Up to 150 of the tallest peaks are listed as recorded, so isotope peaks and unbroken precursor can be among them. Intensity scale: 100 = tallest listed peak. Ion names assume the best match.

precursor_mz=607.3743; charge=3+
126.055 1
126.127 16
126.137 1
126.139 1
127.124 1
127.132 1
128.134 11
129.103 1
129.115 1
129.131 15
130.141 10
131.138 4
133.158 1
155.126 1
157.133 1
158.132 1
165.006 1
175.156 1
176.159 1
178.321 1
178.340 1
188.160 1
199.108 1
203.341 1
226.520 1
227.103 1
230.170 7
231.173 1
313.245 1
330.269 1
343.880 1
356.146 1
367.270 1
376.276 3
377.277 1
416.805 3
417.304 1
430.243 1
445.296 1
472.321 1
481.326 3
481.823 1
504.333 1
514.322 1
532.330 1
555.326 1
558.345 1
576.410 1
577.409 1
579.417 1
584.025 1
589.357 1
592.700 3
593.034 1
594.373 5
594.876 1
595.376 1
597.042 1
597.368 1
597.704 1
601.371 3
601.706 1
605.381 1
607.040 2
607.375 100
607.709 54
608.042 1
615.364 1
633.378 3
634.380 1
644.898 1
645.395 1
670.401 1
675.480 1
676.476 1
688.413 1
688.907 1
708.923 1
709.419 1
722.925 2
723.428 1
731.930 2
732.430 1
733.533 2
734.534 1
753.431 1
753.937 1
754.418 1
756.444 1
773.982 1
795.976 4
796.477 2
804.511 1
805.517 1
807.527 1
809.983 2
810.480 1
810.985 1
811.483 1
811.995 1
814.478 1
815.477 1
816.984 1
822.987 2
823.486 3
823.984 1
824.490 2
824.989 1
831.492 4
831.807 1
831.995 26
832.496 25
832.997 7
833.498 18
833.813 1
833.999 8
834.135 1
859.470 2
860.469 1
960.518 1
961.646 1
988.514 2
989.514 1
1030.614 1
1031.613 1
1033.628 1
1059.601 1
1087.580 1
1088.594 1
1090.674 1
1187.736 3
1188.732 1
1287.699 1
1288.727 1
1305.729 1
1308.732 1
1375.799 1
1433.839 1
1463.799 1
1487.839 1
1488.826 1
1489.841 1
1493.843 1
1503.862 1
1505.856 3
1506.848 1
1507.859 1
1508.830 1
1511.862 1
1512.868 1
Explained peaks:
376.276  y1
733.533  y2
367.270  y2^2+
416.805  y3^2+
961.646  y4
481.326  y4^2+
1187.736  y6
594.373  y6^2+
644.898  y7^2+
688.413  y8^2+
731.930  y9^2+
445.296  b2
532.330  b3
633.378  b4
859.470  b6
430.243  b6^2+
988.514  b7
1087.580  b8
722.925  b9^2+
472.321  y4-18^2+
514.322  b3-18
615.364  b4-18
330.269  a1
504.333  a3
605.381  a4
960.518  a7
601.371  prec-18^3+
607.375  prec^3+
356.146  int(PEE)
230.170  cleaved tag
126.127  tag reporter
127.124  tag reporter
127.132  tag reporter
128.134  tag reporter
129.131  tag reporter
130.141  tag reporter
131.138  tag reporter
231.173  cleaved tag isotope
377.277  y1 isotope
417.304  y3^2+ isotope
481.823  y4^2+ isotope
594.876  y6^2+ isotope
595.376  y6^2+ 2nd isotope
601.706  prec-18^3+ isotope
607.709  prec^3+ isotope
608.042  prec^3+ 2nd isotope
634.380  b4 isotope
645.395  y7^2+ isotope
723.428  b9^2+ isotope
732.430  y9^2+ isotope
734.534  y2 isotope
860.469  b6 isotope
989.514  b7 isotope
1188.732  y6 isotope
Proposed peptide: K[+229.1629]SSTPEEVK[+229.1629]K[+229.1629]
Match confidence: 75%
Alternative assignments: [+229.1629]-KSSTPEEVK[+229.1629]K[+229.1629], probability 25%
Same sequence; the site is what is uncertain.
Precursor neutral mass: 1819.101 Da

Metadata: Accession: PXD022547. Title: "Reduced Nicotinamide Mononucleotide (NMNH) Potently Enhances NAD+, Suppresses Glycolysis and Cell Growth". The specimen is from Homo sapiens. Conditions of this sample: material: cultured cells. The protease used was trypsin. Spectra were recorded on Orbitrap Fusion Lumos using HCD fragmentation.